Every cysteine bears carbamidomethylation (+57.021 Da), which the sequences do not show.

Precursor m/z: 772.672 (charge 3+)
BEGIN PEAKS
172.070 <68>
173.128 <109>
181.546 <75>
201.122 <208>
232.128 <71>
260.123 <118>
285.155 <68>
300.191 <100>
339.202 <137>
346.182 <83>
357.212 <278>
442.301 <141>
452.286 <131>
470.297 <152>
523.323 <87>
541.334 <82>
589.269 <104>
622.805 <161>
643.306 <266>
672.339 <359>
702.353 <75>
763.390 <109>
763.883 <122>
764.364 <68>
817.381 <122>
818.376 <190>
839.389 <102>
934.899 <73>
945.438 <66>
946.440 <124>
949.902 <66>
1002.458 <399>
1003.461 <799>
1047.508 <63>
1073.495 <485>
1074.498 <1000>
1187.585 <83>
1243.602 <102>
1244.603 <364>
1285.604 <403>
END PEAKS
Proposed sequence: no peptide assigned
Measured neutral mass: 2314.994 Da

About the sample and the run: The sample material stems from Mus musculus. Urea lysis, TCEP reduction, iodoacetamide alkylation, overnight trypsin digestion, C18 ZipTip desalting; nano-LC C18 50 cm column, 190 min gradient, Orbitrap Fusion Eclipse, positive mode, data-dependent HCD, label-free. Recorded for this sample: strain: immortalized bone-marrow-derived macrophages (iBMDM); material: cells; genotype: wild type; treatment: Pam3CSK4 priming then transfected Kdo2-lipid A (double stimulation); time: 6 h priming then 24 h transfection. The proteins had been digested by trypsin. Fragmented using HCD.